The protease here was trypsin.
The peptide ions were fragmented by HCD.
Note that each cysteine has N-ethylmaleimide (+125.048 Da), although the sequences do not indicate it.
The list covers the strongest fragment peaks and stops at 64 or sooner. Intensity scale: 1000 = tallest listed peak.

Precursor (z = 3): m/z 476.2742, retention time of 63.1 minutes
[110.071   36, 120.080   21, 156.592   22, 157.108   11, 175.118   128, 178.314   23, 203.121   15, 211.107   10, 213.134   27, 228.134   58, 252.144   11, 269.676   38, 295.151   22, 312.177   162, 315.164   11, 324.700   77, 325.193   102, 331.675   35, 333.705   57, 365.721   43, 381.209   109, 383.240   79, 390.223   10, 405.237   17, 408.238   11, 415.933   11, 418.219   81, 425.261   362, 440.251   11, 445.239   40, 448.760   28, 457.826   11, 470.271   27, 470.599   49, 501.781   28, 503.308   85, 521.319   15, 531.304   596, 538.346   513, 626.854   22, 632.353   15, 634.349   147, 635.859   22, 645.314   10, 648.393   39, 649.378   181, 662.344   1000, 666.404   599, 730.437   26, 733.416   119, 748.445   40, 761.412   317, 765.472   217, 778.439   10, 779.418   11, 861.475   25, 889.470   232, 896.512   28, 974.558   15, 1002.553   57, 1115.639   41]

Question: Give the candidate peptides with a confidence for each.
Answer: RFGGLMVQLLHR (confident)

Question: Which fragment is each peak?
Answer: 662.344 = b6, 666.404 = y5, 531.304 = b5, 538.346 = y4, 425.261 = y3, 761.412 = b7, 889.470 = b8, 765.472 = y6, 649.378 = y5-NH3, 312.177 = y2, 634.349 = a6, 175.118 = y1, 733.416 = a7, 381.209 = b7(2+), 325.193 = y5-NH3(2+), 503.308 = a5, 418.219 = b4, 383.240 = y6(2+), 228.134 = internal-VQ, 333.705 = y5(2+), 1002.553 = b9, 470.599 = precursor-NH3(3+), 1115.639 = b10, 445.239 = b8(2+), 748.445 = y6-NH3, 269.676 = y4(2+), 110.071 = imm(H), 331.675 = b6(2+), 448.760 = y7(2+), 501.781 = b9(2+), 896.512 = y7, 470.271 = precursor-H2O(3+), 213.134 = y3(2+), 861.475 = a8, 295.151 = y2-NH3, 635.859 = y11(2+), 626.854 = b11(2+), 156.592 = y2(2+), 120.080 = imm(F), 521.319 = y4-NH3, 974.558 = a9, 157.108 = y1-H2O, 408.238 = y3-NH3, 440.251 = y7-NH3(2+), 645.314 = b6-NH3, 390.223 = a4

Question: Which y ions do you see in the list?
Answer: y1, y2, y3, y4, y5, y6, y7 and y11.

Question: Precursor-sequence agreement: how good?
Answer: The m/z should be 476.2748 in theory, so the error is -1.4 ppm.

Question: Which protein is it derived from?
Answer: RHTO0S08e00540g1_1 (RHTO0S_08e00540g, A0A061B1K1, Rhodotorula toruloides), residues 182 to 193; it is shared, with other genes numbering 2.